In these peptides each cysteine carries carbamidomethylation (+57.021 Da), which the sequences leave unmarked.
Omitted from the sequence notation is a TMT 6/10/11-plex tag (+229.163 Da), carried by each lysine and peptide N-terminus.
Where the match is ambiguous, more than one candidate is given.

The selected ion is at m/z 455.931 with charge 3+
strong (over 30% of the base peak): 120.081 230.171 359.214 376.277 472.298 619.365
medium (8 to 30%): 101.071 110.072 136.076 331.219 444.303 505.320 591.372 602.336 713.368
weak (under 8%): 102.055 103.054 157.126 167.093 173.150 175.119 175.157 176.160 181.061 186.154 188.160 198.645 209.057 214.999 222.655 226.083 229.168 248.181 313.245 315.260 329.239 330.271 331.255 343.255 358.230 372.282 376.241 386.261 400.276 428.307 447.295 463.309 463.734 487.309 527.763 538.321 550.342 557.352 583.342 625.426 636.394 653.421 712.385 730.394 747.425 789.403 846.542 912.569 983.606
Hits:
1) EIFQNEK (0.99)
Chemical formula: C56[13C]8H102N12[15N]2O18; Theoretical neutral mass: 1364.7706 Da; Bonds covered: 6 of 6; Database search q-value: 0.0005; Protein match: NAD(P) transhydrogenase, mitochondrial (NNT, Q13423); Protein positions: 64-70; Species: Homo sapiens
Annotation: 101.071 -> immonium Q; 102.055 -> immonium E; 120.081 -> immonium F; 230.171 -> cleaved tag; 331.219 -> a1; 359.214 -> b1; 376.277 -> y1; 444.303 -> a2; 472.298 -> b2; 487.309 -> y2-H2O; 505.320 -> y2; 591.372 -> a3; 602.336 -> y3-NH3; 619.365 -> b3; 730.394 -> b4-NH3; 747.425 -> b4

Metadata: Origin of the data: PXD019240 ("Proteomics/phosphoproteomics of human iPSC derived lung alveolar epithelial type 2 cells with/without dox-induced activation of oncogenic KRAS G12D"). Organism of origin: Homo sapiens. Sample details: strain: iPSC line with NKX2-1 GFP and SFTPC tdTomato reporters; material: iPSC-derived alveolar epithelial type 2 cells; genotype: doxycycline-inducible KRAS G12D in AAVS1; extract: whole proteome; tmt mix: doxycycline vs vehicle. Proteins were proteolysed with trypsin. Acquisition was done on Q Exactive HF-X. Processing: isotope clusters collapsed and converted to charge 1; other peaks left as measured.